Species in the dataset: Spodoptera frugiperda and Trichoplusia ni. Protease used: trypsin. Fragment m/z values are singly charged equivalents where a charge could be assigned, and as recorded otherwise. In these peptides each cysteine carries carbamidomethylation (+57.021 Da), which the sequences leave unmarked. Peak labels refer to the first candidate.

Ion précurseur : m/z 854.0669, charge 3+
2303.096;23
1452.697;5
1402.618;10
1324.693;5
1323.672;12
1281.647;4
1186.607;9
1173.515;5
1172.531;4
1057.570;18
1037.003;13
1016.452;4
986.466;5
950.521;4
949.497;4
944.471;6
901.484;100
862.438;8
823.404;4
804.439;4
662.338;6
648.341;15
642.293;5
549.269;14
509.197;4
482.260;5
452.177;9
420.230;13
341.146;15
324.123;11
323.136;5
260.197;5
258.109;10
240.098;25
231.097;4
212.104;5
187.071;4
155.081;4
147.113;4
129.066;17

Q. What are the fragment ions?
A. y1 +K at 147.113, y2 +L at 260.197, y3 +C at 420.230, y4 +E at 549.269, y5 +V at 648.341, y7 +GV at 804.439, y8 +P at 901.484, y10 +GV at 1057.570, y11 +E at 1186.607, y12 +H at 1323.672, y12^2 at 662.338, y13 +E at 1452.697, y16^2 +SAL at 862.438, y19^2 +GEY at 1037.003, y21 +TE at 2303.096, b2 +EQ at 258.109, b2-H2O at 240.098, b3-H2O at 341.146, internal PG at 155.081, internal EG at 187.071, internal TE at 231.097, internal PGVVE at 482.260, internal PGVVEC at 642.293

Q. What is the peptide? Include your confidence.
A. EQTEGEYSALEHEGVPGVVECLK
How sure: very high
Could also be: none

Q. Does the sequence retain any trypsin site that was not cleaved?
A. It has none.

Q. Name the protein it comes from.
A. Isocitrate dehydrogenase [NAD] subunit, mitochondrial (LOC113495386, A0A7E5VNJ7, Trichoplusia ni), residues 170 to 192.